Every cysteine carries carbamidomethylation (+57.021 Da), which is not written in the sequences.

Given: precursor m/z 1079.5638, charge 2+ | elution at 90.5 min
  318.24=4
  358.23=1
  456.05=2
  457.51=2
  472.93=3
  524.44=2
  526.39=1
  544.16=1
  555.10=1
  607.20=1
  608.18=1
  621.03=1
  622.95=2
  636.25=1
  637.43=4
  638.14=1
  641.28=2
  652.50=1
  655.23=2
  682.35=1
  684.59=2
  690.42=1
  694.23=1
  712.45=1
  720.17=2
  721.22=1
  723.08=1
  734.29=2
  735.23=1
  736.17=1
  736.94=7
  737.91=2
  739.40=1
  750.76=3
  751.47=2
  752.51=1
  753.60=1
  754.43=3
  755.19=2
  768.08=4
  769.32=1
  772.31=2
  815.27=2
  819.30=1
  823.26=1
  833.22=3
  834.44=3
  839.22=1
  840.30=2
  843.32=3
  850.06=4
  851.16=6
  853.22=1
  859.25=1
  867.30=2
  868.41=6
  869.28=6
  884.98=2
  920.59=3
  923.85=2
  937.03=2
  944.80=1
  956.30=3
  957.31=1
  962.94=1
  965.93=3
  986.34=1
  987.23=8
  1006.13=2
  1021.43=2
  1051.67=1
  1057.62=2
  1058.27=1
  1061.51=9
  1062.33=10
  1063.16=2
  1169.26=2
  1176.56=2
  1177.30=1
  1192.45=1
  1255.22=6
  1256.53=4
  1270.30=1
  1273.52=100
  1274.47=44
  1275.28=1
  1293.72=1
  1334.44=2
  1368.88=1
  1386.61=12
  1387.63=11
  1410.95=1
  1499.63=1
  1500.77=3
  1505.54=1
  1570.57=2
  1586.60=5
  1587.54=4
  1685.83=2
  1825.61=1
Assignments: 318.24 = y2 +HR(+6) | 1273.52 = y11 | 637.43 = y11 2+ | 1386.61 = y12 +I | 1586.60 = y14 +SI | 1685.83 = y15 +V | 843.32 = y15 2+ | 472.93 = b4 | 1256.53 = y11-NH3 | 834.44 = y15-H2O 2+ | 868.41 = b8-NH3 | 1061.51 = b10-H2O or y9-H2O | 1062.33 = b10-NH3 or y9-NH3 | 1274.47 = y11 iso1 | 1387.63 = y12 iso1 | 1587.54 = y14 iso1
Best candidate: NNEDVSIIPPLFTVSVDHR(+6) (confidence 99%)
Monoisotopic mass: 2157.1162 Da
Precursor mass error: -1.4 ppm
Share of listed intensity explained: 57%
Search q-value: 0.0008
Protein: Translocon-associated protein subunit delta (Ssr4, Q62186)
Location: 120-138
Order not shown by the fragments: N1-D4, S6-I7, P9-D17, H18-R19

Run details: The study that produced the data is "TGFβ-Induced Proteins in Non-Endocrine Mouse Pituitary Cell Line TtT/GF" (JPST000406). organism=Mus musculus. Conditions of this sample: strain: TtT/GF; material: cultured cells; silac mix: vehicle (light) and SB431542 TGFβ receptor I inhibitor (heavy); fraction: fraction 3. Proteolysis was carried out with trypsin. Spectrometer: LTQ Orbitrap. Fragments were measured at unit resolution, so match them within 0.5 m/z.